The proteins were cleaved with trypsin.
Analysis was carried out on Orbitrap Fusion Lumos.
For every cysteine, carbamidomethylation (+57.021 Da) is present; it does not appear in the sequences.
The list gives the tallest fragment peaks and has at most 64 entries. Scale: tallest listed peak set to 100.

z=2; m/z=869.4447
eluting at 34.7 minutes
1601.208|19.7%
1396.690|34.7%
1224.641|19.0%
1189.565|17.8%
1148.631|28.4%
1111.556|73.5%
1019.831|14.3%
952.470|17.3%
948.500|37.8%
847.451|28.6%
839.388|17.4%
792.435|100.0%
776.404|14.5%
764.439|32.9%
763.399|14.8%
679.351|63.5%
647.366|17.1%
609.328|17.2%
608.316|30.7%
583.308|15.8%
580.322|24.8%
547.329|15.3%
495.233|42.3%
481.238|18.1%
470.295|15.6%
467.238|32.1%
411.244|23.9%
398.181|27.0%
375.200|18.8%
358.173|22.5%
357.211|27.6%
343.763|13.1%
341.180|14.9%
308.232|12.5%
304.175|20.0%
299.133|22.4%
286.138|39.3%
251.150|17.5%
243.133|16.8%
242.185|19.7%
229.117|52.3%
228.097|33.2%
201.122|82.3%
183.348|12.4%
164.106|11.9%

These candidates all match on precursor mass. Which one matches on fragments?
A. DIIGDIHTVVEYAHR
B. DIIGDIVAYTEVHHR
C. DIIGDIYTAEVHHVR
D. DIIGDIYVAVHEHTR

(C)

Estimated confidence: firm, 99%
Annotated peaks: 411.244 [y3], 647.366 [y5], 776.404 [y6], 847.451 [y7], 948.500 [y8], 1111.556 [y9], 1224.641 [y10], 1396.690 [y12], 229.117 [b2], 201.122 [a2], 286.138 [internal IGD]